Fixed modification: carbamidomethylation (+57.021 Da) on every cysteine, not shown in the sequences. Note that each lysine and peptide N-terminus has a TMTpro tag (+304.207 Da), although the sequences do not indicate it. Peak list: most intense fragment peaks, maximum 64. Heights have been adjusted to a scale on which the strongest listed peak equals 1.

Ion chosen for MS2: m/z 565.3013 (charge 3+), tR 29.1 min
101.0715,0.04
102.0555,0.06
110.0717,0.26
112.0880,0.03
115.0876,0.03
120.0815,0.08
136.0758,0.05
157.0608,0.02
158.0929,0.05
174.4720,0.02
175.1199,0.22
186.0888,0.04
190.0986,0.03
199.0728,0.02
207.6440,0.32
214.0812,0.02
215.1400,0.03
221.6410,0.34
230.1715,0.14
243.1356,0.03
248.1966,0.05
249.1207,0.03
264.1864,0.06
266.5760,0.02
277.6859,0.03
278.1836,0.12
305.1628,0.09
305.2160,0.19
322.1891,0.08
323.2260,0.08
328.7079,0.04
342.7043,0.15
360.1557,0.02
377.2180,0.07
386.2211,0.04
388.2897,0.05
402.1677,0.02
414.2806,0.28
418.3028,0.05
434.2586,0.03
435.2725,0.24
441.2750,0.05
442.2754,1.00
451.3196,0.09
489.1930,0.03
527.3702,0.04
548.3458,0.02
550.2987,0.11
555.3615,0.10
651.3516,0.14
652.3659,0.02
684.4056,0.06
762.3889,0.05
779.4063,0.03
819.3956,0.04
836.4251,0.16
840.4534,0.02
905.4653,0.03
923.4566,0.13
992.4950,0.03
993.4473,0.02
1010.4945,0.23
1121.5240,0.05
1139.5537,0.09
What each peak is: {"101.0715": "Q immonium", "102.0555": "E immonium", "110.0717": "H immonium", "112.0880": "R-NH3 immonium", "120.0815": "F immonium", "158.0929": "y1-NH3", "175.1199": "y1", "186.0888": "int GQ", "215.1400": "int LE-CO", "221.6410": "b1^2+", "243.1356": "int LE", "278.1836": "b2^2+", "305.1628": "y2-NH3", "305.2160": "intact tag", "322.1891": "y2", "342.7043": "b3^2+", "360.1557": "int SSGQ", "377.2180": "b4-H2O^2+", "386.2211": "b4^2+", "414.2806": "a1", "435.2725": "y3", "442.2754": "b1", "527.3702": "a2", "550.2987": "y4", "555.3615": "b2", "651.3516": "y5", "684.4056": "b3", "762.3889": "y6-NH3", "779.4063": "y6", "819.3956": "y7-NH3", "836.4251": "y7", "840.4534": "b5-H2O", "923.4566": "y8", "992.4950": "y9-H2O", "1010.4945": "y9", "1121.5240": "y10-H2O", "1139.5537": "y10"}
Peptide: HLESSGQTDIFR (0.99)
Modified residues: only the fixed ones
Elemental formula: C67[13C]7H117N19[15N]2O24
Calculated mass: 1692.8756 Da
Matched intensity: 77%
Bond coverage: 11 of 11
Species: Mus musculus
Observed mass: 1692.882 Da
Residues the ladder does not order: none

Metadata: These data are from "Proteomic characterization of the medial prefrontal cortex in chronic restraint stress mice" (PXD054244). This one is from Mus musculus. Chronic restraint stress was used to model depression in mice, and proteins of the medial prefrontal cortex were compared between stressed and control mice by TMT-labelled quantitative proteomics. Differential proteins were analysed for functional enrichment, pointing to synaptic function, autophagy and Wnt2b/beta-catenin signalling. Protease: trypsin. Data acquired on Orbitrap Fusion Lumos.